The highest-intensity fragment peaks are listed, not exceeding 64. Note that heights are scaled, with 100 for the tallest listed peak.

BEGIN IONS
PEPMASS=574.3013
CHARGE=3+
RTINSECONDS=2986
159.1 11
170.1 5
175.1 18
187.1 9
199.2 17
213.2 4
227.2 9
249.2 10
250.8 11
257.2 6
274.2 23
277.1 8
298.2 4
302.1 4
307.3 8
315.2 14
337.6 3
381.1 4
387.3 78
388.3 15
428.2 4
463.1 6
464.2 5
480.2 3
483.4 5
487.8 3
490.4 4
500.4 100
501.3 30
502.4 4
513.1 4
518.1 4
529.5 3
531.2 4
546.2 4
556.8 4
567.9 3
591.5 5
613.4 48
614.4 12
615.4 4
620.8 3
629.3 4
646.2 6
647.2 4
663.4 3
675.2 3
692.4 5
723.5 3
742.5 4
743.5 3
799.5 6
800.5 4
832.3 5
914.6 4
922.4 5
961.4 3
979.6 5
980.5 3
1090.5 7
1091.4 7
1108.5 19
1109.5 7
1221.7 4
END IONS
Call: YLWQTDDGEIIIVR
Est. probability: 0.99
PTMs: none
Mass error: -0.6 ppm
Explained intensity: 70%
Protein's organism: Ruminiclostridium cellulolyticum
Observed mass: 1719.882 Da
Residues the ladder does not order: Y1-L2, W3-T5
Peak identities:
500.4: y4
387.3: y3
613.4: y5
501.3: y4 iso1
274.2: y2
1108.5: b9
175.1: y1
388.3: y3 iso1
614.4: y5 iso1
159.1: Imm-W
250.8: y4++
249.2: a2
307.3: y5++
277.1: b2
1109.5: b9 iso1
799.5: y7
257.2: y2-NH3
692.4: b5
483.4: y4-NH3
922.4: b7
742.5: y6
914.6: y8
800.5: y7 iso1
1221.7: b10
961.4: b8-H2O

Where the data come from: The sample: organism: Ruminiclostridium cellulolyticum + Desulfovibrio vulgaris + Methanospirillum hungatei + Methanosaeta concilii; strain: H10 + Hildenborough + JF-1 + GP6; material: cells (quad-culture cell pellet); medium: modified VM medium with 10 g/L cellulose. The protease used was trypsin. These are HCD spectra acquired on LTQ Orbitrap Elite. Fragment tolerance: 0.5 m/z.